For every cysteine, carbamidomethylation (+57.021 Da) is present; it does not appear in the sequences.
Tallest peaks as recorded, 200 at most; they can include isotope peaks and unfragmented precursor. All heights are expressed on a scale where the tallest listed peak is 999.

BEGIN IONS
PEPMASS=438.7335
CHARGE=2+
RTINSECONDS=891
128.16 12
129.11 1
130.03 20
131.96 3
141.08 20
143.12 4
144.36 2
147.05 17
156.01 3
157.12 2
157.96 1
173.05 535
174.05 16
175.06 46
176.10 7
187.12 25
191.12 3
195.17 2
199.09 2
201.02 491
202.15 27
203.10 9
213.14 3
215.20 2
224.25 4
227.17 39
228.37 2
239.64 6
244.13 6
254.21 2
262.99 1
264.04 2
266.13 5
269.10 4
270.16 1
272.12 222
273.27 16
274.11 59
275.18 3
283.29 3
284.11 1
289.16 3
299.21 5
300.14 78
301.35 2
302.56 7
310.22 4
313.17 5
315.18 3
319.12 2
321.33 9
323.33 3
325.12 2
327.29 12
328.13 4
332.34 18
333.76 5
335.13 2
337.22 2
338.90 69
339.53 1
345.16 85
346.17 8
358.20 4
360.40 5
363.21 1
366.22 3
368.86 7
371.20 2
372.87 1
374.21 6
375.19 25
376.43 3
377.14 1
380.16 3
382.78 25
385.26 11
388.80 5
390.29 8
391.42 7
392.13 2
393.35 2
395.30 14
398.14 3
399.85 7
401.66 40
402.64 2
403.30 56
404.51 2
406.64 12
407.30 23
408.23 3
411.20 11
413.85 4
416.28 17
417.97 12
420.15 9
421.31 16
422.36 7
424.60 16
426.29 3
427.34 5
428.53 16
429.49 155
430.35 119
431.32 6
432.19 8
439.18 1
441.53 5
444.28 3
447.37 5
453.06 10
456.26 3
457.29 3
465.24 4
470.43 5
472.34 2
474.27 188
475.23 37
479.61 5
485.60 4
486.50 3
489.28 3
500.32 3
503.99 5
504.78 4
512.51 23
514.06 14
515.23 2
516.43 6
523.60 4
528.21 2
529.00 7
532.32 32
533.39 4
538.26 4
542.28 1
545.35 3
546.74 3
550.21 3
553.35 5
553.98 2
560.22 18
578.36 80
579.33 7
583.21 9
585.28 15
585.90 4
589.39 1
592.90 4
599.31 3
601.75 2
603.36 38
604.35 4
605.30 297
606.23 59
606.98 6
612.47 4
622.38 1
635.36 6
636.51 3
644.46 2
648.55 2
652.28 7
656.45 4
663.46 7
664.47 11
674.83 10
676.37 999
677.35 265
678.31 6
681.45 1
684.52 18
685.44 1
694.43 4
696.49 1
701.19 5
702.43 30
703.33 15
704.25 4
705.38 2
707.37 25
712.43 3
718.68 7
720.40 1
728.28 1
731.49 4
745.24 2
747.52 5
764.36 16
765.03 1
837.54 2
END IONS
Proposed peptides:
  SLAMEAVR: 0.99
Mods: none
Molecular formula: C36H65N11O12S
Mass error: -1.2 ppm
Explained intensity: 73%
Bonds covered: 6 of 7
Source protein: Uncharacterized protein (TB927.1.1210, Q4GZ98)
Organism: Trypanosoma brucei
Precursor neutral mass: 875.452 Da
Peak identities: 173.05 (a2+) | 175.06 (y1+) | 201.02 (b2+) | 272.12 (b3+) | 274.11 (y2+) | 338.90 (y6++) | 345.16 (y3+) | 375.19 (a4+) | 403.30 (b4+) | 429.49 (precursor-H2O++) | 474.27 (y4+) | 475.23 (y4+ M+1) | 532.32 (b5+) | 533.39 (b5+ M+1) | 603.36 (b6+) | 604.35 (b6+ M+1) | 605.30 (y5+) | 606.23 (y5+ M+1) | 676.37 (y6+) | 677.35 (y6+ M+1) | 702.43 (b7+) | 703.33 (b7+ M+1)

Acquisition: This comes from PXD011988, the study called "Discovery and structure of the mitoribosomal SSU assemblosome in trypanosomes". Species sampled: Trypanosoma brucei brucei TREU927. Experimental condition: strain: TREU927; material: affinity-purified mitoribosomal small subunit assembly intermediate. Proteins were subjected to digestion with trypsin. Note that the instrument was LTQ Orbitrap Elite. Fragment tolerance: 0.5 m/z.